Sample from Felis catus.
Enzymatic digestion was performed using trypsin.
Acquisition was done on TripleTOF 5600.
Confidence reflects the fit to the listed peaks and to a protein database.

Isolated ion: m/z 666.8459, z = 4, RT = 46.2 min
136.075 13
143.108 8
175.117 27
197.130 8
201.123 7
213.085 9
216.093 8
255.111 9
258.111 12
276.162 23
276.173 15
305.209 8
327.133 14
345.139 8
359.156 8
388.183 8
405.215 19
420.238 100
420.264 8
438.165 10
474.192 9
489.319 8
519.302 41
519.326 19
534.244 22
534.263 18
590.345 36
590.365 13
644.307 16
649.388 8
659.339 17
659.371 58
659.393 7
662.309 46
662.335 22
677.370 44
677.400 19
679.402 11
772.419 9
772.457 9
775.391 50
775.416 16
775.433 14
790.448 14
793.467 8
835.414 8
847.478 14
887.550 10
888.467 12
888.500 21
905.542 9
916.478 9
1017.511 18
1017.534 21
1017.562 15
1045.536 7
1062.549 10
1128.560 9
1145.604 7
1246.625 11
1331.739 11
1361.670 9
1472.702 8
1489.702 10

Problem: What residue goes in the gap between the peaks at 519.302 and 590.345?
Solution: The residue mass of alanine (A) is 71.037, which matches the gap of 71.043.

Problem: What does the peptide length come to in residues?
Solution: Residues: 21.

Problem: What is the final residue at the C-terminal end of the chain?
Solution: R, that is, arginine.

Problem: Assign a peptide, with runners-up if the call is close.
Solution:
* [iTRAQ8plex]-DVASLGSQLQDTQELLQEETR (0.99)

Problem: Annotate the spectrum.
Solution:
  420.24 b1
  659.37 b4-18
  775.39 y6
  662.31 y5
  677.37 b4
  519.30 b2
  590.35 b3
  175.12 y1
  276.16 y2
  534.24 y4
  662.34 parent-18^4+
  405.22 y3
  1017.51 y8
  644.31 y5-18
  790.45 b5
  847.48 b6
  888.47 y7
  1246.63 y10
  1062.55 b8
  1489.70 y12
  1128.56 y9-17
  772.46 b5-18
  1361.67 y11
  388.18 y3-17
  305.21 tag ion
  359.16 int(TQE)
  1472.70 y12-17
  345.14 int(QDT)
  1045.54 b8-17
  201.12 int(SL)

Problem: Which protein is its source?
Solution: Myosin heavy chain 11 (MYH11, A0ABI7XLU1), residues 1316 to 1336.

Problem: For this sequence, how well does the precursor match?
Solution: We calculate m/z 666.8462, so the error is -0.4 ppm.